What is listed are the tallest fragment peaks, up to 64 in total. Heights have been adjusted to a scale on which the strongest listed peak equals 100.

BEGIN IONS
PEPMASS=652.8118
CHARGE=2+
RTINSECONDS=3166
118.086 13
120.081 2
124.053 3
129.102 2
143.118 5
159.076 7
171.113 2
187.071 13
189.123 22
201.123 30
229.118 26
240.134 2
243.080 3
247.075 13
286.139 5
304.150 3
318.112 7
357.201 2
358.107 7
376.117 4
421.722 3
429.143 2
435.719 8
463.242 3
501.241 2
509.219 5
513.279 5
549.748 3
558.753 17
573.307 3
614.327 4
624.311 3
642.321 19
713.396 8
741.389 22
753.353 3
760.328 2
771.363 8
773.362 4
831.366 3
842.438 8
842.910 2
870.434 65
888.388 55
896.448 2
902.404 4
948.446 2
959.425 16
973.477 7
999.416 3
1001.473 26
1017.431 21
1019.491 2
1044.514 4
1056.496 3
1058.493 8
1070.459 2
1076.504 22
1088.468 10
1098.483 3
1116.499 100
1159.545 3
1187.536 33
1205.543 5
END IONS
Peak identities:
- 118.086: y1
- 189.123: y2
- 304.150: y3
- 948.446: y8
- 1019.491: y9
- 1076.504: y10
- 1205.543: y11
- 229.118: b2
- 286.139: b3
- 513.279: b5
- 642.321: b6
- 741.389: b7
- 870.434: b8
- 435.719: b8 2+
- 1001.473: b9
- 501.241: b9 2+
- 1116.499: b10
- 558.753: b10 2+
- 1187.536: b11
- 171.113: y2-H2O
- 1058.493: y10-H2O
- 624.311: b6-H2O
- 1098.483: b10-H2O
- 549.748: b10-H2O 2+
- 201.123: a2
- 614.327: a6
- 713.396: a7
- 842.438: a8
- 973.477: a9
- 1159.545: a11
- 159.076: int. EG-CO
- 187.071: int. EG
- 247.075: int. MD
- 318.112: int. MDA
- 358.107: int. EMD-H2O
- 376.117: int. EMD
Proposed peptide: VEGAREVEMDAV (confidence 0.99)
Modified residues: none; Formula: C53H89N15O21S; Precursor mass error: +0.9 ppm; Share of listed intensity explained: 75%; Backbone bonds with an ion: 11 of 11; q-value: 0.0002; Protein: Carbamoyl-phosphate synthase [ammonia], mitochondrial (CPS1, P31327); Position in protein: 1170-1181; Organism: Homo sapiens; Precursor neutral mass: 1303.609 Da; Order not fixed by the main ion series: none

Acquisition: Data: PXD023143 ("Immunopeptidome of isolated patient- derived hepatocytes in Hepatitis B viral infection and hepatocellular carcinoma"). The sample was taken from Homo sapiens. HLA-I immunoprecipitation from isolated hepatocytes; peptides eluted with 0.15% TFA, 10 kDa filtered, C18/HLB desalted; nanoLC (50 cm C18, 2 h gradient) on Orbitrap Fusion Lumos, positive mode, DDA with HCD fragmentation. Conditions of this sample: extract: HLA-I bound peptides (immunoprecipitation). No protease step here; the peptides were measured undigested. Acquisition: HCD on Orbitrap Fusion Lumos.